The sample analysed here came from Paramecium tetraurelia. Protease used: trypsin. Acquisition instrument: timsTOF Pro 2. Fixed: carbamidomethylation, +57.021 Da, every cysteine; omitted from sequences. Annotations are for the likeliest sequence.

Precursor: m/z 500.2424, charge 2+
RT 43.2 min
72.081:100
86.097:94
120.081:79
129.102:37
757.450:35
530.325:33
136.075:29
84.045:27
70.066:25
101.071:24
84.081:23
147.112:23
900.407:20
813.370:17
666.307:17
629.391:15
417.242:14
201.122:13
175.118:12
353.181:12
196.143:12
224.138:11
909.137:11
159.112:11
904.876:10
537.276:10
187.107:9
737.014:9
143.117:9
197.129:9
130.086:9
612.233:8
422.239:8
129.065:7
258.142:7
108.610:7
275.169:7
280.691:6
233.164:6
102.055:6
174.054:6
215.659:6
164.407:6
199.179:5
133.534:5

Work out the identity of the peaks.
147.112 = y1+ +K; 275.169 = y2+ +Q; 422.239 = y3+ +F; 537.276 = y4+ +D; 666.307 = y5+ +E; 813.370 = y6+ +F; 900.407 = y7+ +S; 187.107 = b2+ +VS; 129.102 = y1-H2O+; 130.086 = y1-NH3+; 258.142 = y2-NH3+; 159.112 = a2+; 72.081 = immonium V; 84.045 = immonium E-H2O; 84.081 = immonium K-NH3; 101.071 = immonium Q; 102.055 = immonium E; 120.081 = immonium F

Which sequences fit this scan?
  VSFEDFQK: 0.99

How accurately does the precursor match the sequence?
Computed m/z 500.2427, giving -0.7 ppm error.

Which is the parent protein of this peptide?
Uncharacterized protein (GSPATT00016165001, A0DE56), residues 305 to 312.

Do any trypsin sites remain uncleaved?
No, none.